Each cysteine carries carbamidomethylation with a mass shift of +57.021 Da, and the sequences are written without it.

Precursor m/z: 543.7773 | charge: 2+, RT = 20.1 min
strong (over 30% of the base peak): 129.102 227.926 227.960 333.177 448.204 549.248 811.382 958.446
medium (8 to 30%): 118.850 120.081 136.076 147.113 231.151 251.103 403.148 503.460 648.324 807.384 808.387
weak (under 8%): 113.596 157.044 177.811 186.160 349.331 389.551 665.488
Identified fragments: [(120.081, "immonium F"), (129.102, "y1-H2O"), (136.076, "immonium Y"), (147.113, "y1"), (333.177, "y3"), (403.148, "int TN(+0.98)GE"), (448.204, "y4"), (549.248, "y5"), (648.324, "y6"), (811.382, "b7"), (958.446, "y8")]
Peptide call: KFYVTN(+0.98)GEK - 0.99
PTMs: deamidation on N6
Chemical formula: C50H75N11O16
Precursor error: +0.7 ppm
Matched intensity: 67%
Precursor neutral mass: 1085.540 Da

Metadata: The study covers Mus musculus and Heterocephalus glaber. Sample details: extract: in-gel tryptic digest. The protease here was trypsin. Acquired on Orbitrap Exploris 480 with HCD.